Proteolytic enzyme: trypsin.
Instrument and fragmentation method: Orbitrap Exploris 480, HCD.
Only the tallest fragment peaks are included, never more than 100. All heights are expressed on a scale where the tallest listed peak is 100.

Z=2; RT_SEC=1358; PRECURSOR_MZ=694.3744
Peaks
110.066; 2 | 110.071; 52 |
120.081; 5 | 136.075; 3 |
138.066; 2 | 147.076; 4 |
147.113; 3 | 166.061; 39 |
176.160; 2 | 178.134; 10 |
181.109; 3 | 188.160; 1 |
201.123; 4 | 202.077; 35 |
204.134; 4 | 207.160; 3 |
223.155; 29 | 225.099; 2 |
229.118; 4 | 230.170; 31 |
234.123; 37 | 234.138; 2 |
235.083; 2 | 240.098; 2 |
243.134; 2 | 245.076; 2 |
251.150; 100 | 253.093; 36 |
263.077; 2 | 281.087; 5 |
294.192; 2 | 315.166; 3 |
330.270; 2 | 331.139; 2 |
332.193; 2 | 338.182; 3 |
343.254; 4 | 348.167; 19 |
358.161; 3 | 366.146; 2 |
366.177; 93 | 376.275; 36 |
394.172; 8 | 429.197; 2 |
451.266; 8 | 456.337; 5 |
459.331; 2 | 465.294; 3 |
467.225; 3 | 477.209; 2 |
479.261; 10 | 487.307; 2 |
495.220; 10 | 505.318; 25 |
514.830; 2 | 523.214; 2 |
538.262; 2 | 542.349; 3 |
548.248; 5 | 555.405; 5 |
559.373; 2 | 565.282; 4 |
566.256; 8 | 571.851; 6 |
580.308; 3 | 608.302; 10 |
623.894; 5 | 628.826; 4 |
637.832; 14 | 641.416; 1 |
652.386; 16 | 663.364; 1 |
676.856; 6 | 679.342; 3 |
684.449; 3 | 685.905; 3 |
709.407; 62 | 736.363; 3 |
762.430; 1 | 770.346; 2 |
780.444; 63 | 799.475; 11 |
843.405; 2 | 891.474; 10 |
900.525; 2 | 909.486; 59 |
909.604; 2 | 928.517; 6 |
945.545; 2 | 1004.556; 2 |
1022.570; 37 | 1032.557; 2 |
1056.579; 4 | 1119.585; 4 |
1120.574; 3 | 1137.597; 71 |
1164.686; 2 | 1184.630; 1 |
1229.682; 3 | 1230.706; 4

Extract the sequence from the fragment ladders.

Since the precursor at m/z 694.3744 has charge 2+, its neutral mass is 1386.734 Da.

The y-ion series, read from the C-terminus, with a start of 19.018 (water plus a proton):
y1 376.275: +357.257 = K(+229.16)
y2 505.318: +129.043 = E
y3 652.386: +147.068 = F
y4 709.407: +57.021 = G
y5 780.444: +71.037 = A
y6 909.486: +129.042 = E
y7 1022.570: +113.084 = L/I
y8 1137.597: +115.027 = D
Mass difference, last y ion to MH+: 250.14 = perhaps H + L/I (order unknown)

b ions read from the N-terminal end; the starting point is a proton (1.007):
b2 251.150: +250.143 = perhaps H + L/I (order unknown)
b3 366.177: +115.027 = D
b4 479.261: +113.084 = L/I
b5 608.302: +129.041 = E
b6 679.342: +71.040 = A
b7 736.363: +57.021 = G
From the final b ion to the full peptide (MH+, water subtracted): 633.37 = residues not identified by this step

From these steps alone: {250.143}DLEAGFEK(tmt). Mass does not tell L from I, so L stands for either.

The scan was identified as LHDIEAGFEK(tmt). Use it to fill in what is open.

Gap 250.143 -> LH (250.143)
Its calculated mass is 1386.735 Da, and the precursor gives 1386.734.

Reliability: near certain, 99%
Fragment assignments:
- b2, 251.150
- b3, 366.177
- y8, 1137.597
- y5, 780.444
- y4, 709.407
- y6, 909.486
- imm. H, 110.071
- y7, 1022.570
- internal HD, 253.093
- y1, 376.275
- whole tag, 230.170
- a2, 223.155
- y2, 505.318
- b3-H2O, 348.167
- y3, 652.386
- y9++, 637.832
- internal HDIE, 495.220
- b4, 479.261
- y6-H2O, 891.474
- b5, 608.302
- a4, 451.266
- imm. F, 120.081
- y8-H2O, 1119.585
- y9-H2O++, 628.826
- internal DI-CO, 201.123
- internal DI, 229.118
- b6, 679.342
- y8-NH3, 1120.574
- a5, 580.308
- a3, 338.182
- internal DIE, 358.161
- b7, 736.363
- y2-H2O, 487.307
- y7-H2O, 1004.556
- internal HD-CO, 225.099
- internal DIEA, 429.197
- internal IE, 243.134
- y5-H2O, 762.430